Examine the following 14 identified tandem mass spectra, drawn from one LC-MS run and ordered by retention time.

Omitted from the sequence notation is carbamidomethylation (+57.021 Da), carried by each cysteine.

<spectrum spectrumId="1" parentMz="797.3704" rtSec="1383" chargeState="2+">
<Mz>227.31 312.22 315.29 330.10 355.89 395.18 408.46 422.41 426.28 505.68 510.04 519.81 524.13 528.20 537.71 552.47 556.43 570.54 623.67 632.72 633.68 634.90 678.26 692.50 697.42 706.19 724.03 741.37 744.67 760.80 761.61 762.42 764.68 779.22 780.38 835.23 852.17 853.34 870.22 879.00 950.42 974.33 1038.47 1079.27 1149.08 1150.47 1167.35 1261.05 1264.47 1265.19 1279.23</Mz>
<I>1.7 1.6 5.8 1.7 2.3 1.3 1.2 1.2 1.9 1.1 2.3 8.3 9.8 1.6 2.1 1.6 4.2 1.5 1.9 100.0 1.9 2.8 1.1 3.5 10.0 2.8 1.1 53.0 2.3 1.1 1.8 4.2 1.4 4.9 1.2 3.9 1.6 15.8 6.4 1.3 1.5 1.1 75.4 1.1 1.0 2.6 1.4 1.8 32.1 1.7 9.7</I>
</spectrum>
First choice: EAEPEPAEPEAEPAK [0.99]
Peaks accounted for:
315.29 y3
519.81 y10++
556.43 b5
632.72 y12++
697.42 y13++
706.19 b7-H2O
741.37 y7
835.23 b8-H2O
853.34 b8
870.22 y8
1038.47 y10
1264.47 y12
1279.23 b12

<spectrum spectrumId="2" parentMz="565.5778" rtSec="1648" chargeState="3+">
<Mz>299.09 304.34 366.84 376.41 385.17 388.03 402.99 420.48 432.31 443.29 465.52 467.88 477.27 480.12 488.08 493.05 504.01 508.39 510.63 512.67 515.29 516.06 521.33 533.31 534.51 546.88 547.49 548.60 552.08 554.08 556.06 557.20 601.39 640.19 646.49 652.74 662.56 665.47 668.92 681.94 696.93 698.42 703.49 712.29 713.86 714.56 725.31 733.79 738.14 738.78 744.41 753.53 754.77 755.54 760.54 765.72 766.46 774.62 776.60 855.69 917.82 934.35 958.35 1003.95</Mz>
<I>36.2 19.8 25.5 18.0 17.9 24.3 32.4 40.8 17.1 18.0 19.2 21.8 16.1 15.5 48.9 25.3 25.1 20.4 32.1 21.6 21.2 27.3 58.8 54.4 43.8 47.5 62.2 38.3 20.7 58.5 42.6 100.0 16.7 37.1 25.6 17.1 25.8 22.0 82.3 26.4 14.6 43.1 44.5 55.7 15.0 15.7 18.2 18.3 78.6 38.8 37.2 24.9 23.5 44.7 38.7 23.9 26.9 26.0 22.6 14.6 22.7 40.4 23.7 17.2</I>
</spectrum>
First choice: GDVSGGDCDACLAQAAK [0.90]
Peaks accounted for:
432.31 b9++
467.88 b10++
488.08 y5
547.49 b11++
554.08 y10++
601.39 y6
640.19 y12++ or b13++
668.92 y13++
712.29 y14++
934.35 b10

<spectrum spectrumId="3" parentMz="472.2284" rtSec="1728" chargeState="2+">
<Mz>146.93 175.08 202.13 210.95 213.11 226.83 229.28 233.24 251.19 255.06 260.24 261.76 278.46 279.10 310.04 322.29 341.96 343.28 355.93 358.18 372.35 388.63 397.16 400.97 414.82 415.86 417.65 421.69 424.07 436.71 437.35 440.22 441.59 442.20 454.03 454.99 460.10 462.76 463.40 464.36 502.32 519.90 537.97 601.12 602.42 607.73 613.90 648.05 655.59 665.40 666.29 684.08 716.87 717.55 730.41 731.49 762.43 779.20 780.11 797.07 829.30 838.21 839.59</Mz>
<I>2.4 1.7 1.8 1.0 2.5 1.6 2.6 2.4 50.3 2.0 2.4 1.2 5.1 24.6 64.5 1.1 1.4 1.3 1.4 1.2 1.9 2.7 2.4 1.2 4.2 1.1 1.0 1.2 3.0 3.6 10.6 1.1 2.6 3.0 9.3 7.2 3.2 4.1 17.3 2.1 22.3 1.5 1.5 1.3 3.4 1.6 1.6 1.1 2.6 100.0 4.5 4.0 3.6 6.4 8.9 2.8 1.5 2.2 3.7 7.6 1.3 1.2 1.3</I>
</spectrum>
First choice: DYYNQLK [0.99]
Peaks accounted for:
251.19 a2
260.24 y2
279.10 b2
414.82 y6++
424.07 b3-H2O
442.20 b3
463.40 parent-H2O++
502.32 y4
665.40 y5

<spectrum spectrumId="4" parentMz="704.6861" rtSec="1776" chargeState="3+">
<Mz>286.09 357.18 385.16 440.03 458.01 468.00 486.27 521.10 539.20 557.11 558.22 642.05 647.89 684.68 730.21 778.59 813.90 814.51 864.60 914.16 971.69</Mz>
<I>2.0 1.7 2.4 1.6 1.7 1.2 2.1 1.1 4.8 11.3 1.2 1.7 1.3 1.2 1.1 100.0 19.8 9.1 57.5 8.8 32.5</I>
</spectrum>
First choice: AVDVTAPGGGALTGGSRPSGGGDR [0.90]
Peaks accounted for:
385.16 b4
486.27 b5
539.20 b6-H2O
557.11 b6
558.22 b6 M+1
778.59 y18++
813.90 y19++
864.60 y20++
914.16 y21++
971.69 y22++

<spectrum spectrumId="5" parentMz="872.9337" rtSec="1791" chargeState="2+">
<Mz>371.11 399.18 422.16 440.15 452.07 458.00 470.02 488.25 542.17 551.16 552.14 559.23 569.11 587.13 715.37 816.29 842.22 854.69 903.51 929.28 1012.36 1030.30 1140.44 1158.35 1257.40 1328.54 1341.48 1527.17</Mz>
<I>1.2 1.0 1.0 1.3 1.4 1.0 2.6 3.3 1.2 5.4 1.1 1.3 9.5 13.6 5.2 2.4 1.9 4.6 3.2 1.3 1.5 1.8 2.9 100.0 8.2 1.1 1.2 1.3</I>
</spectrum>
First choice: VESTAVPSASTPDVADAK [0.90]
Peaks accounted for:
470.02 b5-H2O
569.11 b6-H2O
587.13 b6
816.29 y8
842.22 b9
929.28 b10
1012.36 b11-H2O
1030.30 b11
1140.44 y12-H2O
1158.35 y12
1257.40 y13
1341.48 b14

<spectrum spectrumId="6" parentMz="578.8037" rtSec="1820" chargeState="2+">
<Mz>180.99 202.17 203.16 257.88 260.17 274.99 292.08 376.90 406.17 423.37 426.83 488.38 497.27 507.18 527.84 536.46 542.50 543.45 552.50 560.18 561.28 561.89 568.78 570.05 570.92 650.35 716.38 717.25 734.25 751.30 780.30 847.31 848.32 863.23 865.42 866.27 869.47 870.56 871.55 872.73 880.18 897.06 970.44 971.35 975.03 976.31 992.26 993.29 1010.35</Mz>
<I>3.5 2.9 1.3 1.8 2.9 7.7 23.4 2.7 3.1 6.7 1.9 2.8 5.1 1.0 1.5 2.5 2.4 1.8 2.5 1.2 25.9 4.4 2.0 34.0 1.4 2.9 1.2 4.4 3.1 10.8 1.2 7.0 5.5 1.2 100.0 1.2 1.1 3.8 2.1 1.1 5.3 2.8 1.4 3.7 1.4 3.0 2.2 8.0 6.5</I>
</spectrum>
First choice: YQNTNLYLK [0.99]
Peaks accounted for:
260.17 y2
274.99 b2-NH3
292.08 b2
423.37 y3
497.27 y8++
507.18 b4
536.46 y4
570.05 parent-H2O++
650.35 y5
717.25 b6-NH3
734.25 b6
751.30 y6
847.31 y7-H2O
865.42 y7
866.27 y7 M+1
880.18 b7-NH3
1010.35 b8

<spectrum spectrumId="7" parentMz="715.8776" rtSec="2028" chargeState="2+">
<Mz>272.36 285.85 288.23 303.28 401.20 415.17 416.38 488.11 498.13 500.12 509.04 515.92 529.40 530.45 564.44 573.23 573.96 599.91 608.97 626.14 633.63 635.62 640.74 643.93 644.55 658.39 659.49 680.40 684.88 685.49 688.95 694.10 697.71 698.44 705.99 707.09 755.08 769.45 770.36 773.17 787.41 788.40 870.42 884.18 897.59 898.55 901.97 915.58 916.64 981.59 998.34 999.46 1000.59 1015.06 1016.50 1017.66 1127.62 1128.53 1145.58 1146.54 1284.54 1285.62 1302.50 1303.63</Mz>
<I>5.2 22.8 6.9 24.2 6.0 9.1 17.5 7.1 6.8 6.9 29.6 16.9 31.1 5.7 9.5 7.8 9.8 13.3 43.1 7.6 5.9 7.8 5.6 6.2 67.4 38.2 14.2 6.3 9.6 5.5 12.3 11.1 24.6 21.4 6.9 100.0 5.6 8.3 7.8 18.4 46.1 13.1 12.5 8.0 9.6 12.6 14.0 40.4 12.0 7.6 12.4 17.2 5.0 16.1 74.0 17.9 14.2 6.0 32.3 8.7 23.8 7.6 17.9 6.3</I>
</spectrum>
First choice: (ac)-TAAETQEELLRK [0.99]
Peaks accounted for:
285.85 b3
303.28 y2
415.17 b4
416.38 y3
488.11 a5
498.13 b5-H2O
509.04 y8++
529.40 y4
530.45 y4 M+1
564.44 y9-H2O++
573.23 y9++
599.91 y10-H2O++
608.97 y10++
626.14 b6-H2O
644.55 y11++
658.39 y5
659.49 y5 M+1
707.09 parent-H2O++
755.08 b7-H2O
769.45 y6-H2O
773.17 b7
787.41 y6
788.40 y6 M+1
884.18 b8-H2O
915.58 y7
916.64 y7 M+1
998.34 b9-NH3
999.46 y8-NH3
1000.59 y8-NH3 M+1
1016.50 y8
1017.66 y8 M+1
1127.62 y9-H2O
1145.58 y9
1146.54 y9 M+1
1284.54 b11
1285.62 b11 M+1

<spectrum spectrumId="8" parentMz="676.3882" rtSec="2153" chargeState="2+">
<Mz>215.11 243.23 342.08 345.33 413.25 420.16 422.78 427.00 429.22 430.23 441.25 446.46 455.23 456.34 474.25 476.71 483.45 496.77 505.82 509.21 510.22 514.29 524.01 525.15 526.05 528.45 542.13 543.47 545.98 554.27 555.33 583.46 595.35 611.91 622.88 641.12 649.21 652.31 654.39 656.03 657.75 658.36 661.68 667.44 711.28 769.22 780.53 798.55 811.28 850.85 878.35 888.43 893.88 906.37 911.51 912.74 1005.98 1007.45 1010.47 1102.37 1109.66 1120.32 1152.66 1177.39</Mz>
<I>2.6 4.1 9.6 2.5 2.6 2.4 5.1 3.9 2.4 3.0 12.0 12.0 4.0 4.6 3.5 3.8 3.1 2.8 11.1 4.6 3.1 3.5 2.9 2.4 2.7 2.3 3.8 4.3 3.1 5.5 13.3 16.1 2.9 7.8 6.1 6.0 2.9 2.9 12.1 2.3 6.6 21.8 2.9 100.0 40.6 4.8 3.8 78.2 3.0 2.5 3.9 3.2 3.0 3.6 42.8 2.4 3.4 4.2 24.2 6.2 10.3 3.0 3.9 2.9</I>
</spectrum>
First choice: EIVVLSGAHTLGR [0.99]
Peaks accounted for:
243.23 b2
342.08 b3
345.33 y3
413.25 a4
429.22 y4-NH3
441.25 b4
446.46 y4
505.82 y10++
554.27 b5
555.33 y11++
583.46 y5
654.39 y6
667.44 parent-H2O++
711.28 y7
780.53 y8-H2O
798.55 y8
888.43 b9-H2O
906.37 b9
911.51 y9
1007.45 b10
1010.47 y10
1109.66 y11

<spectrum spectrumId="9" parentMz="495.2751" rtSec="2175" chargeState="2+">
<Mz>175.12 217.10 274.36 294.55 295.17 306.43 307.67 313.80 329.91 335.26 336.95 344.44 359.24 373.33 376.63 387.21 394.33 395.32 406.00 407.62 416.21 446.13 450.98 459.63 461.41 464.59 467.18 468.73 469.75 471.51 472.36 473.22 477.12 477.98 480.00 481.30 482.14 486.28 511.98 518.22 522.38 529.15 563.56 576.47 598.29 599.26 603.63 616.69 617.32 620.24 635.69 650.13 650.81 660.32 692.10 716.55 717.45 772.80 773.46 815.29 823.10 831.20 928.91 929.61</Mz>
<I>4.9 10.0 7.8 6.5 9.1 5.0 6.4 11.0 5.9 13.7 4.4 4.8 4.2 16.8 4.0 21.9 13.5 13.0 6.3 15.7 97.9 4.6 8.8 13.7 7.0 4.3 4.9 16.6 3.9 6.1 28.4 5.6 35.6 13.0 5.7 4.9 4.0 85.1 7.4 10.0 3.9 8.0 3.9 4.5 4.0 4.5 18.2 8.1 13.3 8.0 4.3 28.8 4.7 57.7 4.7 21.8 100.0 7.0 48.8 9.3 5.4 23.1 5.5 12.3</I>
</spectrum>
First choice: TDIGMVVVR [0.99]
Peaks accounted for:
175.12 y1
217.10 b2
359.24 a4
373.33 y3
387.21 b4
472.36 y4
473.22 y4 M+1
486.28 parent-H2O++
518.22 b5
599.26 b6-H2O
617.32 b6
660.32 y6
773.46 y7

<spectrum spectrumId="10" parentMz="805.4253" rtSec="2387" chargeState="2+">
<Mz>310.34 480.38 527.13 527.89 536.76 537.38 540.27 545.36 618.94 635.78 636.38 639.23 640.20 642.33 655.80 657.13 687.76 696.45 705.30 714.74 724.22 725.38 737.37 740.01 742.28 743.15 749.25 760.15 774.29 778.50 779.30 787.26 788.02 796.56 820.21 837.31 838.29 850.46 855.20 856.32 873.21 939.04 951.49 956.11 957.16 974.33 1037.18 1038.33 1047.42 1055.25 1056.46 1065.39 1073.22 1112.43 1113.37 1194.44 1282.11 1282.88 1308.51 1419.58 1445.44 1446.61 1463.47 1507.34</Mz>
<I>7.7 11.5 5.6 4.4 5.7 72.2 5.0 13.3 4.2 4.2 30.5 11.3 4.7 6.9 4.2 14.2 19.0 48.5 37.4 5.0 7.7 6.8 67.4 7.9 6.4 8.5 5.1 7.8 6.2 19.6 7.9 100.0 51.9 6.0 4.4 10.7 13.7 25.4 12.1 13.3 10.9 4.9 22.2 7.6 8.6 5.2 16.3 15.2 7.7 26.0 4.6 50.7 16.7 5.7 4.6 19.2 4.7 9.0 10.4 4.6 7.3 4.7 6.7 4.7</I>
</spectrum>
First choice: LSTNENTLTVGGLYK [0.99]
Peaks accounted for:
310.34 y2
480.38 y4
527.13 b5-H2O
537.38 y5
545.36 b5
636.38 y6
642.33 b6-NH3
696.45 y13-H2O++
705.30 y13++
737.37 y7
742.28 b7-H2O
743.15 b7-NH3
760.15 b7
796.56 parent-H2O++
850.46 y8
855.20 b8-H2O
856.32 b8-NH3
873.21 b8
951.49 y9
974.33 b9
1047.42 y10-H2O
1065.39 y10
1112.43 b11-H2O
1194.44 y11
1308.51 y12

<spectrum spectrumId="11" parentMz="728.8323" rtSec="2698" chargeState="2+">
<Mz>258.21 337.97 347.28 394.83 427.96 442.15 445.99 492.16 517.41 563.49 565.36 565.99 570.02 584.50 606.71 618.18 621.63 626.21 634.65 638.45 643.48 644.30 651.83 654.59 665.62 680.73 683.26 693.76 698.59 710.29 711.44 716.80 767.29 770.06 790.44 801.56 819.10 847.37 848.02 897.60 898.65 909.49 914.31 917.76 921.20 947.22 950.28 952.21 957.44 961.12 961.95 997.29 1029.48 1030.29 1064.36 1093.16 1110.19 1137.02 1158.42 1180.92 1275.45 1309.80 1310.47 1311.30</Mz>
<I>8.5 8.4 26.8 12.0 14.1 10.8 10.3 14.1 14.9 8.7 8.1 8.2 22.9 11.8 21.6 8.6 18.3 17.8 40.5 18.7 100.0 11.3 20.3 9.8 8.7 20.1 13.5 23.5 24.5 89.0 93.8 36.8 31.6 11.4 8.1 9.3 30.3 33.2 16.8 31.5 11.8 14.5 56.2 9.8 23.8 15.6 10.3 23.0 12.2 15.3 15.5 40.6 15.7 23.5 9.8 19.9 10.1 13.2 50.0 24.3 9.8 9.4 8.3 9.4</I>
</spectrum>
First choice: GLQEDFEQYAEK [0.99]
Peaks accounted for:
347.28 y3
427.96 b4
492.16 y4-H2O
638.45 y5
643.48 y10++
767.29 y6
819.10 b7
914.31 y7
947.22 b8
1029.48 y8
1158.42 y9
1310.47 b11

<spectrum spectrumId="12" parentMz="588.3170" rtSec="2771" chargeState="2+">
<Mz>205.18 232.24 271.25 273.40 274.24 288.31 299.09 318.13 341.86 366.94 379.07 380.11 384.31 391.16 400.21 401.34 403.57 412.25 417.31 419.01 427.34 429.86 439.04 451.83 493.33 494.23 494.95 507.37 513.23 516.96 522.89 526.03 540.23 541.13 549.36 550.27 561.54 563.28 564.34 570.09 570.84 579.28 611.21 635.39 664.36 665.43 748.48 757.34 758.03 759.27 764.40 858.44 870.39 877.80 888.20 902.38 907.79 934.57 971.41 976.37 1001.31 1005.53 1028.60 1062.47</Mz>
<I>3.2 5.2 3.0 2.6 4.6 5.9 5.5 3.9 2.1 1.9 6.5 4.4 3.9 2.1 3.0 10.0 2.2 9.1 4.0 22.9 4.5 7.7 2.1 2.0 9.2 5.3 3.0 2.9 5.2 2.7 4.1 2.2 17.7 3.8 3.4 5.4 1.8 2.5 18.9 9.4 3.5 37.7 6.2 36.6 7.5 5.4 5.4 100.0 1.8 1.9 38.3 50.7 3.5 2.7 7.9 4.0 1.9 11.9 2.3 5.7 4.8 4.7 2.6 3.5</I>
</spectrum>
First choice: FGITPAWEVR [0.95]
Peaks accounted for:
205.18 b2
274.24 y2
318.13 b3
391.16 a4
401.34 b4-H2O
419.01 b4
579.28 parent-H2O++
757.34 y6
858.44 y7
902.38 b8
971.41 y8
1028.60 y9

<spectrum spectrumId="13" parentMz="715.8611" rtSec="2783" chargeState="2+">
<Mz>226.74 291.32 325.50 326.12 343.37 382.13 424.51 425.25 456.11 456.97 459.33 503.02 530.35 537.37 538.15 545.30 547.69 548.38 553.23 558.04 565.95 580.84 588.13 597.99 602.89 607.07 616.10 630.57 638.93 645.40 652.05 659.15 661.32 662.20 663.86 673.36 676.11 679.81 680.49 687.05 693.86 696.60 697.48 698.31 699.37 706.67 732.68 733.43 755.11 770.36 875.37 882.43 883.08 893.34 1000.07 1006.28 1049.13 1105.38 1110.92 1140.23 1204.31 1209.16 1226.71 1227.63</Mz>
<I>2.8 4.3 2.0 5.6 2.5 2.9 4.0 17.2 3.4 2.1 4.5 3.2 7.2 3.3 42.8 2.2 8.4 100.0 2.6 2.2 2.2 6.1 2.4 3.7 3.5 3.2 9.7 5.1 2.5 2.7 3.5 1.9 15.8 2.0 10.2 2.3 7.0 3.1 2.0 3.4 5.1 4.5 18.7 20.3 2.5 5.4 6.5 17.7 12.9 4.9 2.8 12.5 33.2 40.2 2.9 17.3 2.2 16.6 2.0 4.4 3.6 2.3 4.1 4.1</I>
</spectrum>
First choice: (ac)-ALVVICGQPCSGK [0.99]
Peaks accounted for:
326.12 b3
425.25 b4
538.15 b5
548.38 y5
553.23 y10++
602.89 y11++
659.15 y6-NH3
676.11 y6
698.31 b6
699.37 b6 M+1
733.43 y7
755.11 b7
875.37 y8-H2O
883.08 b8
893.34 y8
1006.28 y9
1105.38 y10
1227.63 b11

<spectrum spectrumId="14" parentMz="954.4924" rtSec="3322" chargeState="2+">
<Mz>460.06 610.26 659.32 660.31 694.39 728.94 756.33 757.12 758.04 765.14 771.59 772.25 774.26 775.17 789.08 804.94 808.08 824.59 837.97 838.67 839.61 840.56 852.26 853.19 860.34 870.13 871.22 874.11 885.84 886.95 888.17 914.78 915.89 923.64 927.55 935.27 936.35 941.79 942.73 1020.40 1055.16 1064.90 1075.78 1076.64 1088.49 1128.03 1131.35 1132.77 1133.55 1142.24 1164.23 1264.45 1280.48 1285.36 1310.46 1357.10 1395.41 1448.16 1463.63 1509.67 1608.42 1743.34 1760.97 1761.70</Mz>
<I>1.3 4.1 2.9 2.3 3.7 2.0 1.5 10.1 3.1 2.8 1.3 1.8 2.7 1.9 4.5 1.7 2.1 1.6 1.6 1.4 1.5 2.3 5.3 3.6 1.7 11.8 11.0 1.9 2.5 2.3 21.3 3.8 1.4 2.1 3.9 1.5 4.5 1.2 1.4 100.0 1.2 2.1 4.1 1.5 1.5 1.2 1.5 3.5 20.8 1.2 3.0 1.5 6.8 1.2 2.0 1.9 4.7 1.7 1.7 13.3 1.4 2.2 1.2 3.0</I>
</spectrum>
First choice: EVAVNDFLPASAAYEAIK [0.99]
Peaks accounted for:
610.26 b6-H2O
694.39 y6
757.12 b7-H2O
765.14 y7
840.56 y16++
852.26 y8
853.19 y8 M+1
870.13 b8-H2O
888.17 b8
1020.40 y10
1133.55 y11
1280.48 y12
1395.41 y13
1509.67 y14

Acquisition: Origin (species): Oryza sativa. Shotgun proteogenomics of undifferentiated cultured rice cells to build a proteome database that maps peptides to the rice genome and finds novel gene features. Tryptic digests were analysed unfractionated or after strong cation exchange or isoelectric focusing fractionation. Recorded for this sample: material: undifferentiated cultured cells; extract: tryptic digest; fraction: SCX flow-through. The sample was digested using trypsin. MS/MS on LTQ Orbitrap, fragmentation by CID. Fragment m/z values are accurate only to about 0.5.